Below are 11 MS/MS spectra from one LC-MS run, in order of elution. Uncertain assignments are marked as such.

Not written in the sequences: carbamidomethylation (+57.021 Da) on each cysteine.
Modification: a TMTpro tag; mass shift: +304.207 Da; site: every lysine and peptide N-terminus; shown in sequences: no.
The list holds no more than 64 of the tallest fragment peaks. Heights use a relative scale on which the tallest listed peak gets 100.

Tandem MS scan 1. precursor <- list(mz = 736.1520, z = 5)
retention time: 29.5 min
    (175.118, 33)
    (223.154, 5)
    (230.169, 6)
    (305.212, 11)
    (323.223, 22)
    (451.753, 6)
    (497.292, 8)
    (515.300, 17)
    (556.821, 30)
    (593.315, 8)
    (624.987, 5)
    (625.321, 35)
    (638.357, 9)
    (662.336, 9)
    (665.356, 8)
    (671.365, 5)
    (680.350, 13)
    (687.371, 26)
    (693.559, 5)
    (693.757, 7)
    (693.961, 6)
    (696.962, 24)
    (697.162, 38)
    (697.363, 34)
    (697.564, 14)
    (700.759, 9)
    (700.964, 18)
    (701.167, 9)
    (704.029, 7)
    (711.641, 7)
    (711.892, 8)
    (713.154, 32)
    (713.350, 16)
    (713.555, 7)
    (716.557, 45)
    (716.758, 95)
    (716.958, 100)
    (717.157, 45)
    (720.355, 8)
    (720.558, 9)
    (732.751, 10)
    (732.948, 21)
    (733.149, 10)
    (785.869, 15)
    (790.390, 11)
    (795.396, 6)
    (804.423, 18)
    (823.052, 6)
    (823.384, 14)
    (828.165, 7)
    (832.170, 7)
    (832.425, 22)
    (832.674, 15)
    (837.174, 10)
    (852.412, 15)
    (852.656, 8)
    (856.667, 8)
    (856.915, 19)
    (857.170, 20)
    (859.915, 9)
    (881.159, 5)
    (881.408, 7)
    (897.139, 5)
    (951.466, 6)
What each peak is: -
ID: unassigned

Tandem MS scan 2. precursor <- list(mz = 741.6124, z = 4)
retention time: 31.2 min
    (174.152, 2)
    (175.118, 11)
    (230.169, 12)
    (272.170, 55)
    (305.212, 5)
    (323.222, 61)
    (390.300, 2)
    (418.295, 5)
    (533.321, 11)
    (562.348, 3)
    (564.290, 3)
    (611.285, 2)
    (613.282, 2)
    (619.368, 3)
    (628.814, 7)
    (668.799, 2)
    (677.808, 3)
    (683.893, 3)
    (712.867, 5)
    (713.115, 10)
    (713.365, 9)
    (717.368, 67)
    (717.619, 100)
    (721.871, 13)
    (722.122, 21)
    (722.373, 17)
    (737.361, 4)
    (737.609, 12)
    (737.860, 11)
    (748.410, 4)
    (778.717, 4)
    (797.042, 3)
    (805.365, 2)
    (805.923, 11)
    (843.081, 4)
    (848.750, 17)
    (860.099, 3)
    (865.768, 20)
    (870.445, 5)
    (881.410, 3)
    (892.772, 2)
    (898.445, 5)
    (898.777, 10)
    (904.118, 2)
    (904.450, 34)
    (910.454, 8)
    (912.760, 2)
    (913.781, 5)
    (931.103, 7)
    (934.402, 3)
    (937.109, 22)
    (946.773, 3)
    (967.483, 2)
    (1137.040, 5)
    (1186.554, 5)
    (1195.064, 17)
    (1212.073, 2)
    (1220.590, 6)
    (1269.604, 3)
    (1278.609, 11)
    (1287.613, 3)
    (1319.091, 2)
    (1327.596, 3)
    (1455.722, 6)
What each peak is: -
ID: unidentified

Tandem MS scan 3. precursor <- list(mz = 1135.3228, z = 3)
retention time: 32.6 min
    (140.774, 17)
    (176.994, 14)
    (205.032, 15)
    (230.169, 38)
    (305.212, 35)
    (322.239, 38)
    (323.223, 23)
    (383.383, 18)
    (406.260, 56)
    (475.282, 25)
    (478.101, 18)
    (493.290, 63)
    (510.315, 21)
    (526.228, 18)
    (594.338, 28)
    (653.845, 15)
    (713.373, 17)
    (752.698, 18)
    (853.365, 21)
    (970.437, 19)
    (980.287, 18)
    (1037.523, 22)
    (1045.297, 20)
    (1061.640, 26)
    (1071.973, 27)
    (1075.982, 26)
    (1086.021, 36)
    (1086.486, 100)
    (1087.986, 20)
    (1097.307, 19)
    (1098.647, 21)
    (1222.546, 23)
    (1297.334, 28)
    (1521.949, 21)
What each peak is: -
ID: none found

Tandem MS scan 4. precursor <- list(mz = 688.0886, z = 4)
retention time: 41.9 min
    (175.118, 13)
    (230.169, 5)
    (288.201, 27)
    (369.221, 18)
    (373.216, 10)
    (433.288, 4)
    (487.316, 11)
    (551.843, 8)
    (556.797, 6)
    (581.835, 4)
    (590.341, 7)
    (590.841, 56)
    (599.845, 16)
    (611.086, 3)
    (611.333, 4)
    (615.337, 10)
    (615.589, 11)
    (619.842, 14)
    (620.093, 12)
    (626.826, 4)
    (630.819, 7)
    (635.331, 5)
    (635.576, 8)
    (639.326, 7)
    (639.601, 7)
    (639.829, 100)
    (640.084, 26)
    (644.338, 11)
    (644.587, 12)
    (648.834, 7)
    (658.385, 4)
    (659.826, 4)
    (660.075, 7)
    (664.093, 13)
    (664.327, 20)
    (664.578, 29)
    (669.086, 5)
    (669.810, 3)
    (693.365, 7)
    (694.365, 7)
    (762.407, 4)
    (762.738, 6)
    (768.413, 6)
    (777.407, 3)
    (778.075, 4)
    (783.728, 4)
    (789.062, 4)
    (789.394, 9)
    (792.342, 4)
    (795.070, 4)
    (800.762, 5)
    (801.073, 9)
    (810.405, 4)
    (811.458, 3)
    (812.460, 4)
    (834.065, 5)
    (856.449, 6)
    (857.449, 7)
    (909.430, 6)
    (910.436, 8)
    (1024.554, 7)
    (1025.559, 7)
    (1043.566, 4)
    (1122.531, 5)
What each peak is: -
ID: unknown

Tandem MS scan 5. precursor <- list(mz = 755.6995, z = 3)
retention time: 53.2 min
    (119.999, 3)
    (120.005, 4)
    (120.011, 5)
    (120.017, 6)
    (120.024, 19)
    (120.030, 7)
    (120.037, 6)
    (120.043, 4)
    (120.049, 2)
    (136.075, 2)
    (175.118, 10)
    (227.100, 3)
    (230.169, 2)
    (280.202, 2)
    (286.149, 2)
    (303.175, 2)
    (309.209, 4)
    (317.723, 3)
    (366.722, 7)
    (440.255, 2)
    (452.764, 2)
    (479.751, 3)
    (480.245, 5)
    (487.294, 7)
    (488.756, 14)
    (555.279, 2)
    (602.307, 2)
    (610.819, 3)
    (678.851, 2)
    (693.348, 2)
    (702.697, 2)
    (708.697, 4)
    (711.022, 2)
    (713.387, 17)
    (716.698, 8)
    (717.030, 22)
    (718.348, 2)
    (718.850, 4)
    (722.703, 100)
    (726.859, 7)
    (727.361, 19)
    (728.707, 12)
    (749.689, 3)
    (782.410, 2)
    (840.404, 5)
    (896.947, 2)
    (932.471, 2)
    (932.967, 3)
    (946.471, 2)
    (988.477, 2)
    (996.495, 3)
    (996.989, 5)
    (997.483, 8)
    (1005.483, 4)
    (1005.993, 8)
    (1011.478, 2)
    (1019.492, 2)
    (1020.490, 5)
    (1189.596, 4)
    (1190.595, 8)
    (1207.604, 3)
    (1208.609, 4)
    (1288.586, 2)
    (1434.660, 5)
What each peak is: y1 = 175.118 | y5 2+ = 286.149 | y6 = 718.348
ID: SM(ox)SSFVMTSVVAFPSDPR (outside chance, 30%); else CSLQREDSGAGPGTRDVVG (outside chance, 10%)
Another sequence also explains some of the peaks.

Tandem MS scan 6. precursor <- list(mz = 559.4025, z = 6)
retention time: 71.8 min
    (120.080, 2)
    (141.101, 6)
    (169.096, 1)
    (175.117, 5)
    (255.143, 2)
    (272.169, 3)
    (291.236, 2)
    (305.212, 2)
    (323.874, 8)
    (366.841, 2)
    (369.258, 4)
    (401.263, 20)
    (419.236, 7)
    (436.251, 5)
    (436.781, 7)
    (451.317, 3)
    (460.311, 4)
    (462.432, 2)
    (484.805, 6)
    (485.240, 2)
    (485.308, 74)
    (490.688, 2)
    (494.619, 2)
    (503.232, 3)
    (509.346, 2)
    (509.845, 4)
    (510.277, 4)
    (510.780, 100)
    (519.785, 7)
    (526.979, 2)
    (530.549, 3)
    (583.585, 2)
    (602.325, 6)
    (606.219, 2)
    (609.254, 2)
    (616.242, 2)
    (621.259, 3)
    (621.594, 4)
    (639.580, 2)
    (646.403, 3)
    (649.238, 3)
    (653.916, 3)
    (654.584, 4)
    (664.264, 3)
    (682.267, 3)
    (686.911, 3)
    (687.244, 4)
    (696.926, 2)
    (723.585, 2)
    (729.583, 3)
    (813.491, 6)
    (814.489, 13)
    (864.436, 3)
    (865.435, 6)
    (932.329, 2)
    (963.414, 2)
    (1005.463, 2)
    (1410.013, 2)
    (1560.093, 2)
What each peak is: -
ID: not identified

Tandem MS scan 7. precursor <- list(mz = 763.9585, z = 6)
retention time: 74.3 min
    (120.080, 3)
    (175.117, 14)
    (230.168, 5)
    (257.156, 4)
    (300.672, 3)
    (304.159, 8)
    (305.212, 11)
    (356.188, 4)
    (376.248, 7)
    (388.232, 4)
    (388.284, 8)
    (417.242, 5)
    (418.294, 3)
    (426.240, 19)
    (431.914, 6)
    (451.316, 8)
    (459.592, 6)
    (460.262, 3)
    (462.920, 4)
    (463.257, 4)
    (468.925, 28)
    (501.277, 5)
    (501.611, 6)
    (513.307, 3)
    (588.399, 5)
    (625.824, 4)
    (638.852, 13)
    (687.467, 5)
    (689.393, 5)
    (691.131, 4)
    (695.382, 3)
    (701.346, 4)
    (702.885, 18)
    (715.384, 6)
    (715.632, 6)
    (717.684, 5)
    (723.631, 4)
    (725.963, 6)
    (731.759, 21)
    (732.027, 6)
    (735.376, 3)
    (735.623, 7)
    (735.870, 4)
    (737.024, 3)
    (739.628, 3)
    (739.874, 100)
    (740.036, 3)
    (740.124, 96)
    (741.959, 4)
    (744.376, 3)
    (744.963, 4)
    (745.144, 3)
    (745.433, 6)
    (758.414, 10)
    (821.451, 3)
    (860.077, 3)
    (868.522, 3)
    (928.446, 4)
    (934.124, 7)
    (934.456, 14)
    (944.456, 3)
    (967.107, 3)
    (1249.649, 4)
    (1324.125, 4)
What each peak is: -
ID: no reliable match

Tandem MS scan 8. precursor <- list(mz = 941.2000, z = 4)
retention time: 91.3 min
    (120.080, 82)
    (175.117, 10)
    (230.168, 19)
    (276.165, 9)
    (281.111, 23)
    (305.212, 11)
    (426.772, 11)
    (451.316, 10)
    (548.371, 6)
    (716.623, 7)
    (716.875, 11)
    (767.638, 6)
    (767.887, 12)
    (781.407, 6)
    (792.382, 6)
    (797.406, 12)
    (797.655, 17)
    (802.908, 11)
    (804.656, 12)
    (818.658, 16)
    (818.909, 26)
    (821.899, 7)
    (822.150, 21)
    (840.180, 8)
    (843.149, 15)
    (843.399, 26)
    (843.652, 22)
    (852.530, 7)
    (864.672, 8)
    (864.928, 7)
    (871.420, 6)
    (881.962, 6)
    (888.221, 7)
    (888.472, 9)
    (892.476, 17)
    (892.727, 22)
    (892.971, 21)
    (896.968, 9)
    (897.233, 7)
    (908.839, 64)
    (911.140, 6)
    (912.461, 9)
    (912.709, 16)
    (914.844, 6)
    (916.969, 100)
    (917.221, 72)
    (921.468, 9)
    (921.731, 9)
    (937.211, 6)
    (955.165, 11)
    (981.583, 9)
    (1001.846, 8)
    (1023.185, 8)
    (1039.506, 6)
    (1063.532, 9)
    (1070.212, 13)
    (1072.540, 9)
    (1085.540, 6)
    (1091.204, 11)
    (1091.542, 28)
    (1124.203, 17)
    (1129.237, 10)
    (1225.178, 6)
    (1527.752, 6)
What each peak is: -
ID: unknown

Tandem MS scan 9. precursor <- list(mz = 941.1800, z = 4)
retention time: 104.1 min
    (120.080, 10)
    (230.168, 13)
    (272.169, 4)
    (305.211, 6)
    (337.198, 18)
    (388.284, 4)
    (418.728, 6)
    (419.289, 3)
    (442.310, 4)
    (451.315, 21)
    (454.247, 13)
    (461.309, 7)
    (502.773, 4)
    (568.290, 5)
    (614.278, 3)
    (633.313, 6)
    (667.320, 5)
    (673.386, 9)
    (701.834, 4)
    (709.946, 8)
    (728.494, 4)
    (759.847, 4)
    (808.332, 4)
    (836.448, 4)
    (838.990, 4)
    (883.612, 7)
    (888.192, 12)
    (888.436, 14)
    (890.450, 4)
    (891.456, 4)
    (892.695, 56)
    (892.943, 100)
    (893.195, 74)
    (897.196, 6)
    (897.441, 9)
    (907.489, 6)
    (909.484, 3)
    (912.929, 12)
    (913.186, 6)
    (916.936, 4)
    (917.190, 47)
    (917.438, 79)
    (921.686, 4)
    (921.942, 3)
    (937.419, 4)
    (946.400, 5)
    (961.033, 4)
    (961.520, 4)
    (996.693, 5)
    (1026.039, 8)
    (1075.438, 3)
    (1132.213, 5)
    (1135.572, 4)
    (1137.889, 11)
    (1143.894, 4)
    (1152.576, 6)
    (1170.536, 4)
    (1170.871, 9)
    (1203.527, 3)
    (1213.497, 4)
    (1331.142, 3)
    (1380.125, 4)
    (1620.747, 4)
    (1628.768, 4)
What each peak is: -
ID: no reliable match

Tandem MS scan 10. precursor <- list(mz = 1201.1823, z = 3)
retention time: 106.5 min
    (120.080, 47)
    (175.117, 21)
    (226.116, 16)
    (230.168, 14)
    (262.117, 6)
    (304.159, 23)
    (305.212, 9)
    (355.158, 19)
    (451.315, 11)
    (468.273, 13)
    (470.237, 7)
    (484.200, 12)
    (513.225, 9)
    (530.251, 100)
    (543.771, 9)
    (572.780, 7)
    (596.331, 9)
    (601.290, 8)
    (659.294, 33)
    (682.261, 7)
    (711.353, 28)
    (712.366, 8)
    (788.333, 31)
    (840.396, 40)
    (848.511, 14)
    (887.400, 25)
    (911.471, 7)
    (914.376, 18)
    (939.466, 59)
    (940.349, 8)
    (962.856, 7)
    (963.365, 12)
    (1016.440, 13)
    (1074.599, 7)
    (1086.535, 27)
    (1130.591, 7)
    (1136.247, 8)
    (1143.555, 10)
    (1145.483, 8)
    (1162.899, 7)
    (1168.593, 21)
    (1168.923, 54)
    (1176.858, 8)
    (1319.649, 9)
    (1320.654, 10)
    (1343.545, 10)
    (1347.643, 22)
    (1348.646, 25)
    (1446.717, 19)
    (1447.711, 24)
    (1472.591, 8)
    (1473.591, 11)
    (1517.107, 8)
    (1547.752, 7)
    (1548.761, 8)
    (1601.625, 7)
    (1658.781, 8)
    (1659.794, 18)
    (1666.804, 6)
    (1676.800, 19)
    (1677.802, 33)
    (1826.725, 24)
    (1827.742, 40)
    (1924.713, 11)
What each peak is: -
ID: unassigned

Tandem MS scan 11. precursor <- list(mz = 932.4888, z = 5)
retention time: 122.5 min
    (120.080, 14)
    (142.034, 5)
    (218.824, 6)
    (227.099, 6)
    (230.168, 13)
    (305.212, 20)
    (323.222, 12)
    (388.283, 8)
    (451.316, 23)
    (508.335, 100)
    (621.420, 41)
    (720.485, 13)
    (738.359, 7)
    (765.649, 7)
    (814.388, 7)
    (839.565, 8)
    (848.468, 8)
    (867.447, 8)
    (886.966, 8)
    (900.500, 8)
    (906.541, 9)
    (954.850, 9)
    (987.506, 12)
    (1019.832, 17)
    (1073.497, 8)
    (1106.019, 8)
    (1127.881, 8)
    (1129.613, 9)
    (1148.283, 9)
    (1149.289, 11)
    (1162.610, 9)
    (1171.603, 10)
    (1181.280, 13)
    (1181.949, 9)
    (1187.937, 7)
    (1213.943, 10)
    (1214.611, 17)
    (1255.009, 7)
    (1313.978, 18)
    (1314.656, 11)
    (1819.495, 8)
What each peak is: -
ID: unknown

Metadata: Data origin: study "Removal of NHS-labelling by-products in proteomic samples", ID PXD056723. The study's record names Homo sapiens and Bos taurus. Experimental condition: strain: Expi293; material: cell line tryptic peptides; treatment: pooled quench conditions; extract: phosphopeptide enriched (Zr IMAC); pooled channels: Tris, hydroxylamine, methylamine quench. Digestion: trypsin. Spectra from Orbitrap Ascend, fragmentation method HCD.